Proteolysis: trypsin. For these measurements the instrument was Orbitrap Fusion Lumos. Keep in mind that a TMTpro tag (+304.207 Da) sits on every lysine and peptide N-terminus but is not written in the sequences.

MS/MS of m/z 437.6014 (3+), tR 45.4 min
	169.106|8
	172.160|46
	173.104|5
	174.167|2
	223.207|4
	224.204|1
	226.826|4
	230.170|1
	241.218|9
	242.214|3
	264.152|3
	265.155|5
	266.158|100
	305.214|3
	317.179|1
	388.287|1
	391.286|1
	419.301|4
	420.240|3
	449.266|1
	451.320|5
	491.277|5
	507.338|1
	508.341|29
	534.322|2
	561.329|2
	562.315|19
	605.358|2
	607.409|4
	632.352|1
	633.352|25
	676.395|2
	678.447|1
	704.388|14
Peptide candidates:
  DAAAAVGK, very strong, 99%
Error: -2.1 ppm
Bond coverage: 7 of 7
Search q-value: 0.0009
Order not shown by the fragments: none
Peak annotations:
	169.106|8 <n/a>
	172.160|46 <n/a>
	173.104|5 <n/a>
	174.167|2 <n/a>
	223.207|4 <n/a>
	224.204|1 <n/a>
	226.826|4 <n/a>
	230.170|1 <n/a>
	241.218|9 <n/a>
	242.214|3 <n/a>
	264.152|3 <n/a>
	265.155|5 <n/a>
	266.158|100 <n/a>
	305.214|3 <whole tag>
	317.179|1 <n/a>
	388.287|1 <n/a>
	391.286|1 <n/a>
	419.301|4 <n/a>
	420.240|3 <b1>
	449.266|1 <n/a>
	451.320|5 <y1>
	491.277|5 <b2>
	507.338|1 <n/a>
	508.341|29 <y2>
	534.322|2 <a3>
	561.329|2 <n/a>
	562.315|19 <b3>
	605.358|2 <a4>
	607.409|4 <y3>
	632.352|1 <n/a>
	633.352|25 <b4>
	676.395|2 <a5>
	678.447|1 <y4>
	704.388|14 <b5>